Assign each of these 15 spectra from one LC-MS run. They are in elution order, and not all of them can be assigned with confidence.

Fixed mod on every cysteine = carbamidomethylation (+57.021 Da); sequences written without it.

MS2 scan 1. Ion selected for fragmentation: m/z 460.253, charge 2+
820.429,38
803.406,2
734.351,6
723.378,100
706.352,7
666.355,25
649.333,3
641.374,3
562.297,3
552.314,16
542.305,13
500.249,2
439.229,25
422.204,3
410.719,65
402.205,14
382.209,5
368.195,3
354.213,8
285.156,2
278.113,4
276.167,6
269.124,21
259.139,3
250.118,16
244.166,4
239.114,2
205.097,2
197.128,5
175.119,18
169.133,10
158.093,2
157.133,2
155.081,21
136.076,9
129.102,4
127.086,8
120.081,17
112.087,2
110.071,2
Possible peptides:
1. VPGNIYTR: confident, 99%
Theoretical neutral mass: 918.4923 Da | Cleavages seen: 7 of 7
Marked peaks:
820.429,38 = y7
803.406,2 = y7-NH3
734.351,6 = none
723.378,100 = y6
706.352,7 = y6-NH3
666.355,25 = y5
649.333,3 = y5-NH3
641.374,3 = none
562.297,3 = none
552.314,16 = y4
542.305,13 = none
500.249,2 = none
439.229,25 = y3
422.204,3 = y3-NH3
410.719,65 = y7++
402.205,14 = y7-NH3++
382.209,5 = int PGNI
368.195,3 = b4
354.213,8 = none
285.156,2 = int GNI
278.113,4 = none
276.167,6 = y2
269.124,21 = int PGN
259.139,3 = y2-NH3
250.118,16 = none
244.166,4 = none
239.114,2 = none
205.097,2 = none
197.128,5 = b2
175.119,18 = y1
169.133,10 = a2
158.093,2 = y1-NH3
157.133,2 = none
155.081,21 = int PG
136.076,9 = Imm-Y
129.102,4 = none
127.086,8 = int PG-CO
120.081,17 = none
112.087,2 = Imm-R-NH3
110.071,2 = none

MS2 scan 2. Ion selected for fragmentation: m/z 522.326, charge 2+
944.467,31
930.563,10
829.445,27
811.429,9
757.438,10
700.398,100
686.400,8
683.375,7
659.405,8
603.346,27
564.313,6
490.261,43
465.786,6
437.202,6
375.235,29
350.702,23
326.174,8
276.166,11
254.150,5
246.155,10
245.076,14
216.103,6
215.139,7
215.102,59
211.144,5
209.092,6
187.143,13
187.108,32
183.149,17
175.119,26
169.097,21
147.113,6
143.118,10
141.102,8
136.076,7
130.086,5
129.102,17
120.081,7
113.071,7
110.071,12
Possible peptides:
1. LSALKEIAAK: probable, 90%
Theoretical neutral mass: 1042.6386 Da | Cleavages seen: 3 of 9
Marked peaks:
944.467,31 = none
930.563,10 = y9
829.445,27 = none
811.429,9 = none
757.438,10 = none
700.398,100 = none
686.400,8 = none
683.375,7 = none
659.405,8 = y6
603.346,27 = none
564.313,6 = none
490.261,43 = none
465.786,6 = y9++
437.202,6 = none
375.235,29 = none
350.702,23 = none
326.174,8 = none
276.166,11 = none
254.150,5 = b3-H2O
246.155,10 = none
245.076,14 = none
216.103,6 = none
215.139,7 = none
215.102,59 = none
211.144,5 = none
209.092,6 = none
187.143,13 = none
187.108,32 = none
183.149,17 = none
175.119,26 = none
169.097,21 = none
147.113,6 = y1
143.118,10 = none
141.102,8 = none
136.076,7 = none
130.086,5 = y1-NH3
129.102,17 = y1-H2O
120.081,7 = none
113.071,7 = none
110.071,12 = none
Likely interfering peptide: VDEPIDVTR, charge 2, m/z 522.27; its peaks: y1 175.119, b2 215.102, y2 276.166, y3 375.235, y4 490.261, y5 603.346, y6 700.398, y7 829.445, y8 944.467

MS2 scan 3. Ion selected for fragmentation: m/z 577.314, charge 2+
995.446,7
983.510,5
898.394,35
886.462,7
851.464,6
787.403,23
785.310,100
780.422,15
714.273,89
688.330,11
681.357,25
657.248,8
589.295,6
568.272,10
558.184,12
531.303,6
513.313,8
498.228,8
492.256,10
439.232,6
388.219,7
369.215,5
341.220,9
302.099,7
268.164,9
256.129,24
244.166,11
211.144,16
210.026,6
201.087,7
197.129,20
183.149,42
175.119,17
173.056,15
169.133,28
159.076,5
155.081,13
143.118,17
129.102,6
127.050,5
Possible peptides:
1. GLPVVNADGSPK: confident, 99%
Theoretical neutral mass: 1152.6139 Da | Cleavages seen: 6 of 11
Marked peaks:
995.446,7 = none
983.510,5 = y10
898.394,35 = none
886.462,7 = y9
851.464,6 = none
787.403,23 = y8
785.310,100 = none
780.422,15 = none
714.273,89 = none
688.330,11 = y7
681.357,25 = none
657.248,8 = none
589.295,6 = none
568.272,10 = none
558.184,12 = none
531.303,6 = none
513.313,8 = none
498.228,8 = none
492.256,10 = y10++
439.232,6 = none
388.219,7 = y4
369.215,5 = none
341.220,9 = none
302.099,7 = none
268.164,9 = b3
256.129,24 = none
244.166,11 = y2
211.144,16 = none
210.026,6 = none
201.087,7 = none
197.129,20 = none
183.149,42 = none
175.119,17 = none
173.056,15 = none
169.133,28 = none
159.076,5 = none
155.081,13 = none
143.118,17 = a2
129.102,6 = y1-H2O
127.050,5 = none
Likely interfering peptide: GDEAVLEYTR, charge 2, m/z 576.78; its peaks: b2 173.056, y1 175.119, b3 302.099, y3 439.232, y4 568.272, y5 681.357, y6 780.422, y7 851.464

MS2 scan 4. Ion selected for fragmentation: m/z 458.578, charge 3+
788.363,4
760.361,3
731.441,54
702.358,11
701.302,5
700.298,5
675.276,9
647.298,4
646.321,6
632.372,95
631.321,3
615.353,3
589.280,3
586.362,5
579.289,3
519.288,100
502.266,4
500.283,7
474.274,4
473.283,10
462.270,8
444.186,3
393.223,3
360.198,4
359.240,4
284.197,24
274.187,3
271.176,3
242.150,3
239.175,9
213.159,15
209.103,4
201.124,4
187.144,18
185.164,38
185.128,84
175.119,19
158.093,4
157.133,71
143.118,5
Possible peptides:
1. REMEELILQGR: probable, 90%
Theoretical neutral mass: 1372.7133 Da | Cleavages seen: 5 of 10
Marked peaks:
788.363,4 = b6
760.361,3 = a6
731.441,54 = none
702.358,11 = none
701.302,5 = none
700.298,5 = none
675.276,9 = b5
647.298,4 = none
646.321,6 = none
632.372,95 = none
631.321,3 = none
615.353,3 = none
589.280,3 = none
586.362,5 = y5
579.289,3 = none
519.288,100 = none
502.266,4 = none
500.283,7 = none
474.274,4 = none
473.283,10 = y4
462.270,8 = none
444.186,3 = none
393.223,3 = none
360.198,4 = y3
359.240,4 = none
284.197,24 = none
274.187,3 = none
271.176,3 = none
242.150,3 = none
239.175,9 = none
213.159,15 = none
209.103,4 = none
201.124,4 = none
187.144,18 = none
185.164,38 = none
185.128,84 = none
175.119,19 = y1
158.093,4 = y1-NH3
157.133,71 = none
143.118,5 = none
Likely interfering peptide: VLAMPEVR, charge 2, m/z 457.76; its peaks: b2 213.159, y2 274.187, b3 284.197, y4 500.283, y5 631.321, y6 702.358

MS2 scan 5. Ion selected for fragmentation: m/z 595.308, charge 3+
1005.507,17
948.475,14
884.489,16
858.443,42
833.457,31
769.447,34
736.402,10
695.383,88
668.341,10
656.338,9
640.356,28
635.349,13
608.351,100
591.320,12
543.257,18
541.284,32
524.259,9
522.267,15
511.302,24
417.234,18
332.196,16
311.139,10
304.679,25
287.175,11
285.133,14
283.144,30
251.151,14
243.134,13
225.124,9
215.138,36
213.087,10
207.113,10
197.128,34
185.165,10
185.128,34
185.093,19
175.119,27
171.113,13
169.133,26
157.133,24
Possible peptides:
1. FSPVQASANLEVGTHAR: possible, 60%
Marked peaks:
1005.507,17 = none
948.475,14 = none
884.489,16 = none
858.443,42 = none
833.457,31 = none
769.447,34 = none
736.402,10 = none
695.383,88 = none
668.341,10 = y13-H2O++
656.338,9 = none
640.356,28 = y6
635.349,13 = none
608.351,100 = none
591.320,12 = none
543.257,18 = none
541.284,32 = y5
524.259,9 = y5-NH3
522.267,15 = none
511.302,24 = none
417.234,18 = none
332.196,16 = none
311.139,10 = none
304.679,25 = none
287.175,11 = none
285.133,14 = none
283.144,30 = none
251.151,14 = none
243.134,13 = none
225.124,9 = none
215.138,36 = none
213.087,10 = none
207.113,10 = a2
197.128,34 = none
185.165,10 = none
185.128,34 = none
185.093,19 = none
175.119,27 = y1
171.113,13 = none
169.133,26 = none
157.133,24 = none

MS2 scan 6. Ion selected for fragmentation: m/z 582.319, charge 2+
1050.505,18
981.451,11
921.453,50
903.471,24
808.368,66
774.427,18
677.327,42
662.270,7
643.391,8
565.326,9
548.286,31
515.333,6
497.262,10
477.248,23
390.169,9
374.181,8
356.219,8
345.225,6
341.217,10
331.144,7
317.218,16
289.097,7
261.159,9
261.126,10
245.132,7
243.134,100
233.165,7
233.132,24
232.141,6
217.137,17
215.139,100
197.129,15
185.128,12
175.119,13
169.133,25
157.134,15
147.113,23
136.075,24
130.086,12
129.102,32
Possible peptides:
1. LAELEYALNK: probable, 90%
Theoretical neutral mass: 1162.6234 Da | Cleavages seen: 3 of 9
Marked peaks:
1050.505,18 = none
981.451,11 = none
921.453,50 = none
903.471,24 = b8
808.368,66 = none
774.427,18 = none
677.327,42 = none
662.270,7 = none
643.391,8 = none
565.326,9 = none
548.286,31 = none
515.333,6 = none
497.262,10 = none
477.248,23 = none
390.169,9 = none
374.181,8 = none
356.219,8 = none
345.225,6 = none
341.217,10 = none
331.144,7 = none
317.218,16 = none
289.097,7 = none
261.159,9 = y2
261.126,10 = none
245.132,7 = none
243.134,100 = none
233.165,7 = none
233.132,24 = none
232.141,6 = none
217.137,17 = none
215.139,100 = none
197.129,15 = none
185.128,12 = b2
175.119,13 = none
169.133,25 = none
157.134,15 = a2
147.113,23 = y1
136.075,24 = Imm-Y
130.086,12 = y1-NH3
129.102,32 = y1-H2O
Likely interfering peptide: LEIMEACGIK, charge 2, m/z 582.29; its peaks: b2 243.134, y3 317.218, b3 356.219, y4 477.248, y5 548.286, y6 677.327, y7 808.368, y8 921.453

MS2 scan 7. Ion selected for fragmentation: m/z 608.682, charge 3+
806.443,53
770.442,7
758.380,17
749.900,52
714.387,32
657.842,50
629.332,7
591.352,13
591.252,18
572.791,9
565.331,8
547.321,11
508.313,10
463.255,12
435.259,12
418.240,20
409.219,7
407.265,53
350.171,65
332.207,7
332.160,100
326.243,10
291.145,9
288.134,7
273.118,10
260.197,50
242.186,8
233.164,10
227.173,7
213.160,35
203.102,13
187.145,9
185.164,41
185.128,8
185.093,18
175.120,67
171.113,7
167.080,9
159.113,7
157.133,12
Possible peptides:
1. VLLALGITERPQDATAR: confident, 99%
Theoretical neutral mass: 1823.0265 Da | Cleavages seen: 9 of 16
Marked peaks:
806.443,53 = y15++
770.442,7 = none
758.380,17 = y7
749.900,52 = y14++
714.387,32 = y13++
657.842,50 = y12++
629.332,7 = y11++
591.352,13 = none
591.252,18 = none
572.791,9 = y10++
565.331,8 = none
547.321,11 = none
508.313,10 = none
463.255,12 = none
435.259,12 = none
418.240,20 = y4
409.219,7 = none
407.265,53 = none
350.171,65 = none
332.207,7 = none
332.160,100 = none
326.243,10 = b3
291.145,9 = none
288.134,7 = none
273.118,10 = none
260.197,50 = none
242.186,8 = none
233.164,10 = none
227.173,7 = int LL
213.160,35 = b2
203.102,13 = none
187.145,9 = none
185.164,41 = a2
185.128,8 = int LA
185.093,18 = none
175.120,67 = y1
171.113,7 = int LG
167.080,9 = none
159.113,7 = none
157.133,12 = int LA-CO

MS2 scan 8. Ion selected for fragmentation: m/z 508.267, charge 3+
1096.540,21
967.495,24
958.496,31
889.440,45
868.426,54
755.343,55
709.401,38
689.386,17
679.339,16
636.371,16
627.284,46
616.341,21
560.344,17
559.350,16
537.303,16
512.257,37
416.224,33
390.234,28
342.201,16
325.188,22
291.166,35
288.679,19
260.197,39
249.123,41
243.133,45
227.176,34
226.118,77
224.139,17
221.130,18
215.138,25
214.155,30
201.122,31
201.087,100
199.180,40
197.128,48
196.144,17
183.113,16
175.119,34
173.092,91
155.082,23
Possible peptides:
1. AELLEVLQDAHER: confident, 99%
Theoretical neutral mass: 1521.7787 Da | Cleavages seen: 8 of 12
Marked peaks:
1096.540,21 = y9
967.495,24 = y8
958.496,31 = none
889.440,45 = none
868.426,54 = y7
755.343,55 = y6
709.401,38 = none
689.386,17 = none
679.339,16 = none
636.371,16 = none
627.284,46 = y5
616.341,21 = none
560.344,17 = none
559.350,16 = none
537.303,16 = none
512.257,37 = y4
416.224,33 = none
390.234,28 = none
342.201,16 = int LEV
325.188,22 = none
291.166,35 = none
288.679,19 = none
260.197,39 = none
249.123,41 = none
243.133,45 = none
227.176,34 = none
226.118,77 = none
224.139,17 = none
221.130,18 = none
215.138,25 = none
214.155,30 = none
201.122,31 = none
201.087,100 = b2
199.180,40 = none
197.128,48 = none
196.144,17 = none
183.113,16 = none
175.119,34 = y1
173.092,91 = a2
155.082,23 = none

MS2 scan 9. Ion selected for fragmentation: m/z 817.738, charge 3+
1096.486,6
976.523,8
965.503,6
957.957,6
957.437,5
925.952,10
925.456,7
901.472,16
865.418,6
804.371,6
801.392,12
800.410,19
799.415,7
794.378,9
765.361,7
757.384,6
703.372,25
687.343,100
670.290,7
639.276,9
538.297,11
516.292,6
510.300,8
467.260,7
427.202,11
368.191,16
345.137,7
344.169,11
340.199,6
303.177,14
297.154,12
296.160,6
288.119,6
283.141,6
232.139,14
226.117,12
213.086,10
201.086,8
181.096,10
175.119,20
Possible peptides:
1. GLPAGAAPPTMPDVQM(ox)TIPASEQR: possible, 50%
2. GLPAGAAPPTM(ox)PDVQMTIPASEQR: possible, 40%
The fragments leave the site open.
Marked peaks (first sequence):
1096.486,6 = none
976.523,8 = none
965.503,6 = none
957.957,6 = none
957.437,5 = none
925.952,10 = none
925.456,7 = none
901.472,16 = y8
865.418,6 = none
804.371,6 = none
801.392,12 = none
800.410,19 = none
799.415,7 = none
794.378,9 = none
765.361,7 = none
757.384,6 = none
703.372,25 = none
687.343,100 = y6
670.290,7 = none
639.276,9 = int PPTMPD
538.297,11 = b7
516.292,6 = none
510.300,8 = a7
467.260,7 = b6
427.202,11 = int PPTM
368.191,16 = int PAGAA
345.137,7 = int SEQ
344.169,11 = y6++
340.199,6 = none
303.177,14 = y2
297.154,12 = int PAGA
296.160,6 = int PPT
288.119,6 = int ASE
283.141,6 = none
232.139,14 = none
226.117,12 = int PAG
213.086,10 = int PD
201.086,8 = none
181.096,10 = none
175.119,20 = y1

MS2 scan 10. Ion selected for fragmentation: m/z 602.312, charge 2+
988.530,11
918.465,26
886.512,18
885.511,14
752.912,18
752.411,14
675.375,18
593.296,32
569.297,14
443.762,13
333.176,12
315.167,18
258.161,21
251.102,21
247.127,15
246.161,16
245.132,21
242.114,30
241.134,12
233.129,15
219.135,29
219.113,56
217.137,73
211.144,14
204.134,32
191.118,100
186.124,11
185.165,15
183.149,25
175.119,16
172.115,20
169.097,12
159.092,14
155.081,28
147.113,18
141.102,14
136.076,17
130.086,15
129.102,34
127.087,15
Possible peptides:
1. WVAELFPDAR: probable, 90%
Theoretical neutral mass: 1202.6084 Da | Cleavages seen: 3 of 9
Marked peaks:
988.530,11 = none
918.465,26 = y8
886.512,18 = none
885.511,14 = none
752.912,18 = none
752.411,14 = none
675.375,18 = none
593.296,32 = prec-H2O++
569.297,14 = none
443.762,13 = none
333.176,12 = none
315.167,18 = none
258.161,21 = a2
251.102,21 = none
247.127,15 = none
246.161,16 = y2
245.132,21 = none
242.114,30 = none
241.134,12 = none
233.129,15 = none
219.135,29 = none
219.113,56 = none
217.137,73 = none
211.144,14 = none
204.134,32 = none
191.118,100 = none
186.124,11 = none
185.165,15 = none
183.149,25 = none
175.119,16 = y1
172.115,20 = none
169.097,12 = none
159.092,14 = Imm-W
155.081,28 = none
147.113,18 = none
141.102,14 = none
136.076,17 = none
130.086,15 = none
129.102,34 = none
127.087,15 = none

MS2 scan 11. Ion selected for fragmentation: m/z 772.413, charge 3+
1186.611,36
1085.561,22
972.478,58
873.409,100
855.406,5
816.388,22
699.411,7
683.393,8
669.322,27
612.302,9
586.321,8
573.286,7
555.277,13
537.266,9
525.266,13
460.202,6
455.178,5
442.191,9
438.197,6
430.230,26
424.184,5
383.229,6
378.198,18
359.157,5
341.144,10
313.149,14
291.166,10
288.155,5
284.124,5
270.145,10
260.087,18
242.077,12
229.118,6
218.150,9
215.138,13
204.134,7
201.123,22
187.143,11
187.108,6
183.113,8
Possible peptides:
1. EVEDVLTGHPGVAAAAVIGVPDAK: possible, 60%
Marked peaks:
1186.611,36 = none
1085.561,22 = none
972.478,58 = none
873.409,100 = none
855.406,5 = none
816.388,22 = none
699.411,7 = y7
683.393,8 = none
669.322,27 = none
612.302,9 = none
586.321,8 = y6
573.286,7 = none
555.277,13 = none
537.266,9 = none
525.266,13 = none
460.202,6 = none
455.178,5 = b4-H2O
442.191,9 = none
438.197,6 = none
430.230,26 = y4
424.184,5 = none
383.229,6 = none
378.198,18 = none
359.157,5 = none
341.144,10 = none
313.149,14 = none
291.166,10 = none
288.155,5 = none
284.124,5 = none
270.145,10 = none
260.087,18 = none
242.077,12 = none
229.118,6 = b2
218.150,9 = y2
215.138,13 = none
204.134,7 = none
201.123,22 = a2
187.143,11 = none
187.108,6 = none
183.113,8 = none
Likely interfering peptide: GDSVTLVGFGSFSSGK, charge 2, m/z 772.88; its peaks: y2 204.134, b3 260.087, y3 291.166, b4 359.157, y4 378.198, b5 460.202, y5 525.266, b6 573.286, y6 612.302, y7 669.322, y8 816.388, y9 873.409, y10 972.478, y11 1085.561, y12 1186.611

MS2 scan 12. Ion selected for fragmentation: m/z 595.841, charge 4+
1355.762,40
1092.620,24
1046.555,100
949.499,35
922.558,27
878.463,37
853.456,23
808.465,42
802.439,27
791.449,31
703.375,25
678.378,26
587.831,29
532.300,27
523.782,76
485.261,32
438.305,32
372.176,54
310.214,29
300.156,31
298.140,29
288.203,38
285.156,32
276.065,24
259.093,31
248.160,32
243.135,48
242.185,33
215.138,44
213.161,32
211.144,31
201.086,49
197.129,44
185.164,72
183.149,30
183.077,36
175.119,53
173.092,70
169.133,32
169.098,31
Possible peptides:
1. EAVIEEIIKPVLPAEMLKETK: probable, 90%
Theoretical neutral mass: 2379.3335 Da | Cleavages seen: 7 of 20
Marked peaks:
1355.762,40 = y12
1092.620,24 = none
1046.555,100 = y9
949.499,35 = y8
922.558,27 = none
878.463,37 = y7
853.456,23 = none
808.465,42 = none
802.439,27 = none
791.449,31 = none
703.375,25 = none
678.378,26 = y12++
587.831,29 = none
532.300,27 = none
523.782,76 = y9++
485.261,32 = int IEEI
438.305,32 = int IKPV
372.176,54 = int IEE
310.214,29 = int PVL
300.156,31 = b3
298.140,29 = int PAE
288.203,38 = none
285.156,32 = none
276.065,24 = none
259.093,31 = none
248.160,32 = y2
243.135,48 = none
242.185,33 = none
215.138,44 = none
213.161,32 = none
211.144,31 = none
201.086,49 = b2
197.129,44 = none
185.164,72 = none
183.149,30 = none
183.077,36 = b2-H2O
175.119,53 = none
173.092,70 = a2
169.133,32 = none
169.098,31 = none

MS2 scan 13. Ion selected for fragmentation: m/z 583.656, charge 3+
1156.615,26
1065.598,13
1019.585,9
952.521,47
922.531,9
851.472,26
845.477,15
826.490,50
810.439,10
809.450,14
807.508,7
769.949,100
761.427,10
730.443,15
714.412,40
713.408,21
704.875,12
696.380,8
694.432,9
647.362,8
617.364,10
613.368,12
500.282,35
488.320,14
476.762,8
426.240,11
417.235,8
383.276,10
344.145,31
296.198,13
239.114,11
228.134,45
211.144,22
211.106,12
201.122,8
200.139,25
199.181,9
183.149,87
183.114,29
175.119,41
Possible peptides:
1. LNIDDLITHTLPLDR: confident, 99%
Theoretical neutral mass: 1747.9468 Da | Cleavages seen: 10 of 14
Marked peaks:
1156.615,26 = none
1065.598,13 = y9
1019.585,9 = none
952.521,47 = y8
922.531,9 = none
851.472,26 = y7
845.477,15 = none
826.490,50 = none
810.439,10 = none
809.450,14 = none
807.508,7 = none
769.949,100 = none
761.427,10 = none
730.443,15 = none
714.412,40 = y6
713.408,21 = none
704.875,12 = y12++
696.380,8 = none
694.432,9 = none
647.362,8 = y11++
617.364,10 = none
613.368,12 = y5
500.282,35 = y4
488.320,14 = none
476.762,8 = y8++
426.240,11 = y7++
417.235,8 = y7-H2O++
383.276,10 = none
344.145,31 = int IDD
296.198,13 = none
239.114,11 = none
228.134,45 = b2
211.144,22 = none
211.106,12 = b2-NH3
201.122,8 = none
200.139,25 = a2
199.181,9 = none
183.149,87 = none
183.114,29 = none
175.119,41 = y1

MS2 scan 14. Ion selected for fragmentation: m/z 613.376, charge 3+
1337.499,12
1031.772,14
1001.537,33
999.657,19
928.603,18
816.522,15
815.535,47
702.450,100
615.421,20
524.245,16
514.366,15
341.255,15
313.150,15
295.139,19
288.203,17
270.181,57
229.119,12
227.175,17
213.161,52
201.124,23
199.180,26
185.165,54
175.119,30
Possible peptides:
1. VLGVPSQSAALLSTLLLR: confident, 99%
Theoretical neutral mass: 1837.1037 Da | Cleavages seen: 9 of 17
Marked peaks:
1337.499,12 = none
1031.772,14 = none
1001.537,33 = none
999.657,19 = y9
928.603,18 = none
816.522,15 = none
815.535,47 = y7
702.450,100 = y6
615.421,20 = y5
524.245,16 = none
514.366,15 = y4
341.255,15 = none
313.150,15 = int PSQ
295.139,19 = int PSQ-H2O
288.203,17 = y2
270.181,57 = b3
229.119,12 = none
227.175,17 = int LL
213.161,52 = b2
201.124,23 = int LS
199.180,26 = int LL-CO
185.165,54 = a2
175.119,30 = y1

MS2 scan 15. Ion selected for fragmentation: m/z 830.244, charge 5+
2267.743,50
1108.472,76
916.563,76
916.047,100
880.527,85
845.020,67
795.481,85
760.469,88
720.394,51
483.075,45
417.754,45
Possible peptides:
1. DGESAYKELDLADPGLTDAELLAAVADNPILLQRPVVVR: possible, 60%
Marked peaks:
2267.743,50 = none
1108.472,76 = b10
916.563,76 = none
916.047,100 = y17++
880.527,85 = y16++
845.020,67 = y15++
795.481,85 = y14++
760.469,88 = none
720.394,51 = none
483.075,45 = none
417.754,45 = none

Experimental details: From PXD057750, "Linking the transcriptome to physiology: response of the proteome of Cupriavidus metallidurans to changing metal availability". Sample organism: Cupriavidus metallidurans CH34. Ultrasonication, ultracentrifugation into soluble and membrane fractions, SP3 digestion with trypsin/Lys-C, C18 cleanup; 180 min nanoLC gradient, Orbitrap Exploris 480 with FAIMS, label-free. Conditions of this sample: medium: Tris-buffered mineral salt medium with sodium gluconate. Digestion was done with trypsin. The mass spectrometer used was Orbitrap Exploris 480, with HCD as the fragmentation method.